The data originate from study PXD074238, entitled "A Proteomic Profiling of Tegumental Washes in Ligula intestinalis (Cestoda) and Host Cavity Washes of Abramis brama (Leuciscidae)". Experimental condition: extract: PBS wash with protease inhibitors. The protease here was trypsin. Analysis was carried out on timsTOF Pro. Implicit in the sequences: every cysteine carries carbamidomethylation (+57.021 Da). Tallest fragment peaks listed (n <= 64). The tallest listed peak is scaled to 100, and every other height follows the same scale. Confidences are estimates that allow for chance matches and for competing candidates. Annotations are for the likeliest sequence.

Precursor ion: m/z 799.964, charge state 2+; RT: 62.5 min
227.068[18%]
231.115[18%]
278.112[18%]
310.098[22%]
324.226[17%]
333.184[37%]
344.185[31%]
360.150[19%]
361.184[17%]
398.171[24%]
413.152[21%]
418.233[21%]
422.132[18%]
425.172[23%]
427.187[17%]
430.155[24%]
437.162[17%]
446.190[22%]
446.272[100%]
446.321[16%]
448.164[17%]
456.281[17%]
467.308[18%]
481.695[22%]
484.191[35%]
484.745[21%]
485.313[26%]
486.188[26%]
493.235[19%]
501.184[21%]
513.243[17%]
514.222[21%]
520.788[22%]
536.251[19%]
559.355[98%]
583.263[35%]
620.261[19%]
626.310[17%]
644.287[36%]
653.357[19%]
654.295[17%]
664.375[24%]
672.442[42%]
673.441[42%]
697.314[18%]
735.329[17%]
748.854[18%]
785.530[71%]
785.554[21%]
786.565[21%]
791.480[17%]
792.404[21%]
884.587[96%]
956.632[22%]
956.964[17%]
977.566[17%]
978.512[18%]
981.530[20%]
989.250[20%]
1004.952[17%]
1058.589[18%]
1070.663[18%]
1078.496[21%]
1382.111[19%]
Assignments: y(3) (333.184) | y(4) (446.272) | y(5) (559.355) | y(6) (672.442) | y(7) (785.530) | y(8) (884.587) | y(10) (1070.663) | b(3) (344.185) | b(6) (644.287) | b(7)-18 (697.314) | internal EGQD (430.155)
Top hit: TLEGQDAVIIILGTR
Posterior probability: 0.99
Monoisotopic mass: 1597.9039 Da; Bonds covered: 9 of 14; Neutral mass: 1597.913 Da; Residues whose order the peaks leave open: T1-E3, G4-Q5, G13-R15